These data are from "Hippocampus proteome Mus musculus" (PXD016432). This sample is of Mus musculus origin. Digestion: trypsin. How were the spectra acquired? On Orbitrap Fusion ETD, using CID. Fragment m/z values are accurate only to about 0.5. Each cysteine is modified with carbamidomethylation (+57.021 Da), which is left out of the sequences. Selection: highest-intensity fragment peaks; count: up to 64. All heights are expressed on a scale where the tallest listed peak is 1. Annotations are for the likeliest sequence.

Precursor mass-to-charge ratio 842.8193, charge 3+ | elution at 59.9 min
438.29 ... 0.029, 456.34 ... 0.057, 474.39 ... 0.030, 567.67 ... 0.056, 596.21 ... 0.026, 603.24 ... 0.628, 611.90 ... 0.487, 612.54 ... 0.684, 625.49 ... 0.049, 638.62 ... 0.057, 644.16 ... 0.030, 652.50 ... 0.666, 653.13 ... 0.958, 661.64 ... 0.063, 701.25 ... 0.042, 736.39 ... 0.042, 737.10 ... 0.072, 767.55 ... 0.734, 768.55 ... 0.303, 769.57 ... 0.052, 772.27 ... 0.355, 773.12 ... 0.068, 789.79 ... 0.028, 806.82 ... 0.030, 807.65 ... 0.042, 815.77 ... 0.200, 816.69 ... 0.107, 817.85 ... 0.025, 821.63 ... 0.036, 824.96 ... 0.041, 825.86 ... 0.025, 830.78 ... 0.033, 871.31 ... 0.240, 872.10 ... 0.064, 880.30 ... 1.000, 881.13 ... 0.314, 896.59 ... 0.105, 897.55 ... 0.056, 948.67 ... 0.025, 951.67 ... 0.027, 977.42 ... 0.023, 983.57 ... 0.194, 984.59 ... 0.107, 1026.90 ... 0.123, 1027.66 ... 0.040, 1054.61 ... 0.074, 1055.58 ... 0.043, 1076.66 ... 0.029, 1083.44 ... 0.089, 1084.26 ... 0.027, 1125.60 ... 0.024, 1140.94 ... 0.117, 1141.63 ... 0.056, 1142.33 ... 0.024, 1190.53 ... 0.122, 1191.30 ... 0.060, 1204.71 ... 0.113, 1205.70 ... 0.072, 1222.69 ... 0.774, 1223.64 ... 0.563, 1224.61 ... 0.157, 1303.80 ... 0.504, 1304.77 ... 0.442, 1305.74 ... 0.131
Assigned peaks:
474.39  y(4)
767.55  y(7)
896.59  y(8)
983.57  y(9)
1054.61  y(10)
1125.60  y(11)
1222.69  y(12)
611.90  y(12)²⁺
661.64  y(13)²⁺
625.49  b(7)
948.67  b(10)
1076.66  b(11)
1204.71  b(13)
603.24  b(13)²⁺
1303.80  b(14)
652.50  b(14)²⁺
736.39  b(16)²⁺
772.27  b(17)²⁺
815.77  b(18)²⁺
880.30  b(19)²⁺
1026.90  b(22)²⁺
1083.44  b(23)²⁺
1190.53  b(25)²⁺
456.34  y(4)-H2O
871.31  b(19)-H2O²⁺
1140.94  b(24)²⁺ or y(23)-H2O²⁺
768.55  y(7) M+1
897.55  y(8) M+1
984.59  y(9) M+1
1055.58  y(10) M+1
1223.64  y(12) M+1
1304.77  b(14) M+1
Proposed peptides: {"GVAGALRPLLQGAVPAASEPPVLDVK picked at isotope +1": "possible, 55%", "GVAGALRPLLQ(+0.98)GAVPAASEPPVLDVK": "unlikely, 30%"}
Source protein: Cytochrome b-c1 complex subunit Rieske, mitochondrial (Uqcrfs1, Q9CR68); Position in protein: 21-46; Species: Mus musculus